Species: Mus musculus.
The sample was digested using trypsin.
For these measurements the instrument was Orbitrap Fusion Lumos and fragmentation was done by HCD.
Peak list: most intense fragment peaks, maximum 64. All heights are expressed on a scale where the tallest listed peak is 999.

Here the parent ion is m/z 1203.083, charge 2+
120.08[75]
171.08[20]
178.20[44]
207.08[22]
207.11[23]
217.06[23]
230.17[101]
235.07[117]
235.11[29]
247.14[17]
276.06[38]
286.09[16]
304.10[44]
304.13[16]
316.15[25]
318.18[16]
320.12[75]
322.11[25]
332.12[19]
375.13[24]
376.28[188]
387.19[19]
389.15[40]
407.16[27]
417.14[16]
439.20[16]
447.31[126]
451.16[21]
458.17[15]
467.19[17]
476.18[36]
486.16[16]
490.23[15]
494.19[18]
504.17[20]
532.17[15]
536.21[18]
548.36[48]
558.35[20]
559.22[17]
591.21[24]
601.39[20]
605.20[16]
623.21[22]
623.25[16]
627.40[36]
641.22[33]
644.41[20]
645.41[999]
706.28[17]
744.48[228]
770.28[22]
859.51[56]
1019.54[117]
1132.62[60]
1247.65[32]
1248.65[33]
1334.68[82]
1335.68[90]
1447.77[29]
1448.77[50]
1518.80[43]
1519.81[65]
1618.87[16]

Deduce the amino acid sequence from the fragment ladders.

From precursor m/z 1203.083 and charge 2+, the neutral mass comes to 2404.151 Da.

y series, reading in from the C-terminus, initial value water plus a proton (19.018):
y1 376.28: +357.26 = K(+229.16)
y2 447.31: +71.03 = A
y3 548.36: +101.05 = T
y4 645.41: +97.05 = P
y5 744.48: +99.07 = V
y6 859.51: +115.03 = D
y7 1019.54: +160.03 = C(+57.02)
y8 1132.62: +113.08 = L/I
y9 1247.65: +115.03 = D
y10 1334.68: +87.03 = S
y11 1447.77: +113.09 = L/I
y12 1518.80: +71.03 = A
From the last y ion to the intact peptide (MH+): 886.36 = a stretch that the mass alone does not identify

The b series goes from the N-terminus, and its starting value is a proton (1.007):
b2 235.07: +234.06 = tentatively M(+15.99) + S, order unknown
b3 322.11: +87.04 = S
b? 641.22: +319.11 = a stretch that the mass alone does not identify

Across the two ladders, b 641.22 to the complement of y 1518.80: 246.15 = tentatively F + V, order unknown

Combined: [234.06 Da]S[319.11 Da][246.15 Da]ALSDLC[+57.0215]DVPTAK[+229.1629]. These steps give only the mass of each gap. L is written for L/I.

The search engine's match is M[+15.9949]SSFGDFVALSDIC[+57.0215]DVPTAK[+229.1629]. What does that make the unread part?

234.06 = M[+15.9949]S (calculated 234.067)
319.11 = FGD (calculated 319.117)
246.15 = FV (calculated 246.137)
Its calculated mass is 2404.149 Da, and the precursor gives 2404.151.

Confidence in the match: 99%
Matched peaks: 120.08: imm F | 171.08: b2-CH4SO | 207.08: a2 | 207.11: internal SF-CO | 217.06: b2-H2O | 230.17: cleaved tag | 235.07: b2 | 235.11: internal SF | 247.14: internal FV | 276.06: internal C[+57.0215]D | 304.10: b3-H2O | 316.15: internal LSD | 318.18: internal FVA | 320.12: internal FGD | 322.11: b3 | 375.13: internal C[+57.0215]DV | 376.28: y1 | 387.19: internal ALSD | 389.15: internal DIC[+57.0215] | 407.16: internal SFGD | 447.31: y2 | 451.16: b4-H2O | 467.19: internal FGDF | 476.18: internal SDIC[+57.0215] | 504.17: internal DIC[+57.0215]D | 548.36: y3 | 623.21: b6-H2O | 627.40: y4-H2O | 641.22: b6 | 645.41: y4 | 744.48: y5 | 770.28: b7-H2O | 859.51: y6 | 1019.54: y7 | 1132.62: y8 | 1247.65: y9 | 1248.65: y9 M+1 | 1334.68: y10 | 1335.68: y10 M+1 | 1447.77: y11 | 1448.77: y11 M+1 | 1518.80: y12 | 1519.81: y12 M+1